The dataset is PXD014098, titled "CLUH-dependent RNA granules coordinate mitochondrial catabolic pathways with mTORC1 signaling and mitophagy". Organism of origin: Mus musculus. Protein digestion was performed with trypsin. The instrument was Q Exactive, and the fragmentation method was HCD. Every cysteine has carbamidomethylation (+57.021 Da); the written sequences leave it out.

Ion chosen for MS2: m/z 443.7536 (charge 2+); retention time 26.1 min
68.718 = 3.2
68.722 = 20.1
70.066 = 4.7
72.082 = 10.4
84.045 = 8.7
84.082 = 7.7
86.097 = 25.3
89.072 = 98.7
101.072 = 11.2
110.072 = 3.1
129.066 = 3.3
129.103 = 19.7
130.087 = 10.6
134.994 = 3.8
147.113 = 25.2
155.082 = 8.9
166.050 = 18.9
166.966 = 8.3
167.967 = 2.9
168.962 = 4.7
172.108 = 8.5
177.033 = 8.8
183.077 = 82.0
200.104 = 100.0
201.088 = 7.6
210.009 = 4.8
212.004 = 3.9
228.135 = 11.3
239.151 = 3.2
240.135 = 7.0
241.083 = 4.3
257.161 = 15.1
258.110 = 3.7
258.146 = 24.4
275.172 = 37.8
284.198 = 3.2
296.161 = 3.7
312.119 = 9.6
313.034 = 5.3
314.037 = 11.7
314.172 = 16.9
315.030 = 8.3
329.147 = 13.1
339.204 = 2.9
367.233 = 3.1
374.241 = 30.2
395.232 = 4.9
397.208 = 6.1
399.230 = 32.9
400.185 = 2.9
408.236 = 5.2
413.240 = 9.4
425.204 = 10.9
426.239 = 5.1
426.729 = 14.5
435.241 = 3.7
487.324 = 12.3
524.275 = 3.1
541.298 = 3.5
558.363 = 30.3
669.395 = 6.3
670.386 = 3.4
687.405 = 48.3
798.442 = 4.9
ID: AQQ(+0.98)ALVQK (near certain, 99%)
Mods: deamidation on Q3; Matched intensity: 64%; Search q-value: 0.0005; From protein: ATP synthase peripheral stalk subunit b, mitochondrial (Atp5pb, Q9CQQ7); Residues: 155-162; Stretches of unproven order: none
Annotation: 72.082 V immonium, 84.045 Q-17 immonium, 84.082 K-17 immonium, 86.097 L/I immonium, 101.072 Q immonium, 129.103 y1-18, 130.087 y1-17, 147.113 y1, 172.108 a2, 183.077 b2-17, 200.104 b2, 201.088 internal Q(+0.98)A, 228.135 internal VQ, 257.161 y2-18, 258.110 internal QQ(+0.98), 258.146 y2-17, 275.172 y2, 284.198 internal ALV, 312.119 b3-17, 314.172 internal Q(+0.98)AL, 329.147 b3, 374.241 y3, 400.185 b4, 408.236 y7(2+), 413.240 internal Q(+0.98)ALV, 435.241 parent-17(2+), 487.324 y4, 558.363 y5, 687.405 y6, 798.442 y7-17